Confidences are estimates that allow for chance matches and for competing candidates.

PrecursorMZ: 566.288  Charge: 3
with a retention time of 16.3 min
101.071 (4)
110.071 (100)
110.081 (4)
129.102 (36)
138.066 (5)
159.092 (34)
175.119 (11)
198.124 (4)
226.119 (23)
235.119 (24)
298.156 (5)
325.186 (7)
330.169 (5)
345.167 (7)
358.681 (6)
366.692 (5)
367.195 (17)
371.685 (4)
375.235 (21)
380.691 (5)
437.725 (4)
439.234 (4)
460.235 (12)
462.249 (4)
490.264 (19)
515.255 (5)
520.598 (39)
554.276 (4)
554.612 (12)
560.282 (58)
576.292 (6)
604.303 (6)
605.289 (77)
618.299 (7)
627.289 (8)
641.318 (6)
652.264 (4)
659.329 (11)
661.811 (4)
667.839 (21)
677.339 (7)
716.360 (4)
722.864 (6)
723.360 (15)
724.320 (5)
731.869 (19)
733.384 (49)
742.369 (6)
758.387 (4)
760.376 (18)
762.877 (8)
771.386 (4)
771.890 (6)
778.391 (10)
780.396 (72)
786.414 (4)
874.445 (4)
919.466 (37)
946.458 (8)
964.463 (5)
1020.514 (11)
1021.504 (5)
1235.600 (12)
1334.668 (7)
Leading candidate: HPQVNTTWKDDVTR
ID confidence: high, 99%
Other candidates: none in contention
Elemental formula: C73H113N23O24
Share of listed intensity explained: 85%
Backbone bonds with an ion: 12 of 13
Source protein: Dihydrolipoamide acetyltransferase component of pyruvate dehydrogenase complex (Celly_2072, F0REB8)
Residues: 387-400
Taxon: Cellulophaga lytica
Stretches of unproven order: V12-T13
Annotated peaks:
101.071 (4) [imm Q]
110.071 (100) [imm H]
110.081 (4) [none]
129.102 (36) [none]
138.066 (5) [none]
159.092 (34) [imm W]
175.119 (11) [y1]
198.124 (4) [PQ-28 internal]
226.119 (23) [PQ internal]
235.119 (24) [b2]
298.156 (5) [none]
325.186 (7) [PQV internal]
330.169 (5) [b6-18^2]
345.167 (7) [b3-18]
358.681 (6) [y6-17^2]
366.692 (5) [none]
367.195 (17) [y6^2]
371.685 (4) [none]
375.235 (21) [y3]
380.691 (5) [b7-18^2]
437.725 (4) [none]
439.234 (4) [none]
460.235 (12) [y7^2]
462.249 (4) [b4]
490.264 (19) [y4]
515.255 (5) [none]
520.598 (39) [y13^3]
554.276 (4) [none]
554.612 (12) [none]
560.282 (58) [prec-18^3]
576.292 (6) [b5]
604.303 (6) [b10^2]
605.289 (77) [y5]
618.299 (7) [y10^2]
627.289 (8) [none]
641.318 (6) [none]
652.264 (4) [none]
659.329 (11) [b6-18]
661.811 (4) [b11^2]
667.839 (21) [y11^2]
677.339 (7) [b6]
716.360 (4) [y6-17]
722.864 (6) [y12-18^2]
723.360 (15) [y12-17^2]
724.320 (5) [none]
731.869 (19) [y12^2]
733.384 (49) [y6]
742.369 (6) [none]
758.387 (4) [none]
760.376 (18) [b7-18]
762.877 (8) [none]
771.386 (4) [y13-18^2]
771.890 (6) [y13-17^2]
778.391 (10) [b7]
780.396 (72) [y13^2]
786.414 (4) [none]
874.445 (4) [none]
919.466 (37) [y7]
946.458 (8) [b8-18]
964.463 (5) [b8]
1020.514 (11) [y8]
1021.504 (5) [none]
1235.600 (12) [y10]
1334.668 (7) [y11]

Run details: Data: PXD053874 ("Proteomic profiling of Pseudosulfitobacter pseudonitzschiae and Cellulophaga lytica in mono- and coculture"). Species in the dataset: Cellulophaga lytica and Pseudosulfitobacter pseudonitzschiae. Conditions of this sample: material: cells from agar colonies; medium: RMAR agar (1.2% agar). The digestion used trypsin. Spectra were acquired by HCD fragmentation; the instrument was Orbitrap Exploris 480.